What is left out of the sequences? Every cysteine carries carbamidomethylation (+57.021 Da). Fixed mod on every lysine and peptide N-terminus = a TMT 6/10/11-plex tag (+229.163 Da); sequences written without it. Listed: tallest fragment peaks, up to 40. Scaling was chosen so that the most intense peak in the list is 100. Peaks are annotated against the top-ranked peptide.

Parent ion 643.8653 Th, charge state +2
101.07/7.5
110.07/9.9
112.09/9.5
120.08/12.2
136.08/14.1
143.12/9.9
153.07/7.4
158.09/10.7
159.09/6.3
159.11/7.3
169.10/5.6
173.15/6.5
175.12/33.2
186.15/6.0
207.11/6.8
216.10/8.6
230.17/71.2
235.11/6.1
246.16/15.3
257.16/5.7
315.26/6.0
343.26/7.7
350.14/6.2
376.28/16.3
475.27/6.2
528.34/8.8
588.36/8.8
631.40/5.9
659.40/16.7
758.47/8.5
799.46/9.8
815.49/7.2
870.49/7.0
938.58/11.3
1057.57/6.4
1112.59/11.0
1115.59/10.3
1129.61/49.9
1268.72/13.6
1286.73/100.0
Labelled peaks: 175.12 = y1 +R, 246.16 = y2 +A, 475.27 = b3 +SGT, 588.36 = b4 +L, 659.40 = b5 +A, 758.47 = b6 +V, 815.49 = b7 +G, 158.09 = y1-17, 631.40 = a5, 1286.73 = parent, 112.09 = Imm-R-17, 230.17 = tag ion
What it could be:
1) SGTLAVGPEAR | 0.99
Error: -2.5 ppm
Cleavages seen: 7 of 10
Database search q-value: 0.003
From protein: LPS-assembly protein LptD (lptD, Q0KEB0)
Residues: 159-169
Species: Cupriavidus necator
Neutral mass: 1285.716 Da

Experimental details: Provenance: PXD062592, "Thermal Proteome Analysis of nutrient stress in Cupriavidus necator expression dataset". The sample under study is from Cupriavidus necator H16. Sample conditions: strain: H16; material: cells. Proteins were subjected to digestion with trypsin. Instrument used: Q Exactive. Peaks come from MaxQuant's processed lists, in which most multiply charged fragments are given as 1+.